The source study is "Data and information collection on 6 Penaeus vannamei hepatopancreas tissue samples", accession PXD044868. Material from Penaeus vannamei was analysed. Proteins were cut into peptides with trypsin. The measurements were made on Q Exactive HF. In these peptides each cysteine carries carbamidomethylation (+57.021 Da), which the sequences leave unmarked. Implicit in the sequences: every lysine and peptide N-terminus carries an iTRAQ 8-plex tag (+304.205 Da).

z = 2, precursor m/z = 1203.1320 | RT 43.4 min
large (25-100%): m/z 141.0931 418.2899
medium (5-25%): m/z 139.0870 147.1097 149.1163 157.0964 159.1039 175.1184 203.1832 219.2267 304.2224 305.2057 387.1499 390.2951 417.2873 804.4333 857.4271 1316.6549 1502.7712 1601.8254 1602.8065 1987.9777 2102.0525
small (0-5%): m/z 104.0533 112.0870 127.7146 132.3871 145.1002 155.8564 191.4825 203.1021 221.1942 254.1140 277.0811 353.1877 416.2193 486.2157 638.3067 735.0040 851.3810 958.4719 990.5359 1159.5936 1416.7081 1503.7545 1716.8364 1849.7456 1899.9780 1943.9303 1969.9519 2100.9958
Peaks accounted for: 112.0870 is imm. R-NH3; 157.0964 is internal-VG; 203.1021 is y2; 387.1499 is internal-PSSD; 390.2951 is a1; 416.2193 is y4; 418.2899 is b1; 486.2157 is internal-PSSDV; 804.4333 is b5; 857.4271 is y8; 958.4719 is y9; 990.5359 is b7; 1316.6549 is y13; 1502.7712 is y15; 1601.8254 is y16; 1716.8364 is y17; 1969.9519 is y20-H2O; 1987.9777 is y20
First choice: LPSSDVSVGTTVTPTGWGRPS
Match confidence: 0.99
Not ruled out: nothing close
Theoretical neutral mass: 2404.2541 Da; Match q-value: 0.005; Measured neutral mass: 2404.249 Da; Order not shown by the fragments: P2-S4, G9-V12, P14-W17, G18-R19, P20-S21